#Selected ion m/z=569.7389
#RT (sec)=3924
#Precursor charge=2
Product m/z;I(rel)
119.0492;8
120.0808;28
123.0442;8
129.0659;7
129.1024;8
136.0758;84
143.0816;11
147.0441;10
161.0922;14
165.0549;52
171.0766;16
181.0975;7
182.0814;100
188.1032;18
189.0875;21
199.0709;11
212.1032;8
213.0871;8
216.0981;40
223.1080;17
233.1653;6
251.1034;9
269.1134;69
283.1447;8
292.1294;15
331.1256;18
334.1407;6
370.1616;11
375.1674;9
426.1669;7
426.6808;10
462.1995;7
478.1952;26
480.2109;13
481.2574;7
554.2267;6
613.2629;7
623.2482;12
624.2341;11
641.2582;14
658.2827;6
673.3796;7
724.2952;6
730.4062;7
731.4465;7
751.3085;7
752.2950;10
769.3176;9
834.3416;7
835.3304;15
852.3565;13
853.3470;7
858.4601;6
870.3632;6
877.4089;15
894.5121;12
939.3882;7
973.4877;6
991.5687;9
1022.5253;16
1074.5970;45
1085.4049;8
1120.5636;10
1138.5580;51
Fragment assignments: 182.0814 = y1 +Y, 269.1134 = y2 +S, 370.1616 = y3 +T, 216.0981 = b2 +NT, 331.1256 = b3 +D, 478.1952 = b4 +F, 641.2582 = b5 +Y, 769.3176 = b6 +Q, 870.3632 = b7 +T, 251.1034 = y2-H2O, 480.2109 = y4-H2O, 199.0709 = b2-NH3, 623.2482 = b5-H2O, 624.2341 = b5-NH3, 751.3085 = b6-H2O, 752.2950 = b6-NH3, 852.3565 = b7-H2O, 939.3882 = b8-H2O, 188.1032 = a2, 613.2629 = a5, 161.0922 = int(TS-CO), 171.0766 = int(TS-H2O), 189.0875 = int(TS), 292.1294 = int(YQ), 426.1669 = int(DFY), 554.2267 = int(DFYQ), 120.0808 = F immonium, 136.0758 = Y immonium
Call: NTDFYQTSY
Conf.: confident
Runners-up: -
Modifications: none
Error: +1.6 ppm
Bond coverage: 7 of 8
Protein match: Protein YIPF5 (YIPF5, Q969M3)
Species: Homo sapiens

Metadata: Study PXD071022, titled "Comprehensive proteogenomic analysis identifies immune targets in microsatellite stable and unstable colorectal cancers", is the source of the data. The sample was prepared from Homo sapiens. Sample details: material: primary tumor tissue (colon); clinical group: colorectal adenocarcinoma; extract: HLA class I peptides (W6/32 immunoprecipitation). Undigested sample; no protease applied. The instrument in this experiment was Orbitrap Ascend.